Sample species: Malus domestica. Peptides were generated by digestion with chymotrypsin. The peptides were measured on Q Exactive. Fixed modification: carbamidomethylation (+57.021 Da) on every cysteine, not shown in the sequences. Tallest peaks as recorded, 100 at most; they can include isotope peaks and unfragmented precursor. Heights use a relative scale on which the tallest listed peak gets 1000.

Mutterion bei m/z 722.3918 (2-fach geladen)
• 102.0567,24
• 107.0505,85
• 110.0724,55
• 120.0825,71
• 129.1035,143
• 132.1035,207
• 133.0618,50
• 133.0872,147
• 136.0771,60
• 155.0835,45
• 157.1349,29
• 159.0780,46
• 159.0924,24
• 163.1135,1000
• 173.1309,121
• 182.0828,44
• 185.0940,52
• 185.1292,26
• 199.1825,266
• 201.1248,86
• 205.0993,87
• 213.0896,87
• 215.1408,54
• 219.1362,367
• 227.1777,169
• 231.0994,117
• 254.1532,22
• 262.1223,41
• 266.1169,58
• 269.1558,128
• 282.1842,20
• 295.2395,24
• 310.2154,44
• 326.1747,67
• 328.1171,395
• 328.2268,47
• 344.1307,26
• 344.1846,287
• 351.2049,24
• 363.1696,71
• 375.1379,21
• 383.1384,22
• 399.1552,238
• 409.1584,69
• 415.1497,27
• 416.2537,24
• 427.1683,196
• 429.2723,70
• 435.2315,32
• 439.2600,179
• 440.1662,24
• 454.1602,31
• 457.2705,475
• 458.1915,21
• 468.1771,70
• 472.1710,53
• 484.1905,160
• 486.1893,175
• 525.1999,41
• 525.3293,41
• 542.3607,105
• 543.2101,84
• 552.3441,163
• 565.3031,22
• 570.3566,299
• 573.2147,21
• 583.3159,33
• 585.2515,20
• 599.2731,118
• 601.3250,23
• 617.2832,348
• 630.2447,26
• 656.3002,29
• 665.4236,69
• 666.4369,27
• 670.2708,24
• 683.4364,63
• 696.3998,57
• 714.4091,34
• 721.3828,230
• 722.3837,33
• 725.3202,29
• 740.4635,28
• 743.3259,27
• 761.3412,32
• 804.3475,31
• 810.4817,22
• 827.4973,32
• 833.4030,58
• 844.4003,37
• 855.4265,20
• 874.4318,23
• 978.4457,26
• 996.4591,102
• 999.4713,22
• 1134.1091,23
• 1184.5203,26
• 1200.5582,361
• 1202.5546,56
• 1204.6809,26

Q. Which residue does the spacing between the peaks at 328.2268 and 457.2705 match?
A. Peak-to-peak difference 129.0437; matches glutamate (E), residue mass 129.0426.

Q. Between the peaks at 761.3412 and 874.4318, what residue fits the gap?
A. Between the peaks lies a gap of 113.0906, matching leucine or isoleucine (L/I), for which the residue mass is 113.0841.

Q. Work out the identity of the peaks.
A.
457.2705 → b_4
328.1171 → internal PDD
219.1362 → y_2
617.2832 → y_6
570.3566 → b_5
344.1846 → internal ITE
199.1825 → a_2
399.1552 → internal PDDA
132.1035 → y_1
439.2600 → b_4-H2O
486.1893 → internal PDDAS
227.1777 → b_2
552.3441 → b_5-H2O
599.2731 → y_6-H2O
542.3607 → a_5
201.1248 → y_2-H2O
429.2723 → a_4
326.1747 → internal ITE-H2O
683.4364 → b_6
328.2268 → b_3
310.2154 → b_3-H2O
827.4973 → b_8
761.3412 → y_8
740.4635 → b_7
415.1497 → internal SPDD
743.3259 → y_8-H2O
102.0567 → imm. E
874.4318 → y_9

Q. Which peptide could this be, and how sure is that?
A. LITELIGSPDDASL
Estimated confidence: 0.99
Other candidates: none close

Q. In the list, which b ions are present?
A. b2, b3, b4, b5, b6, b7 and b8.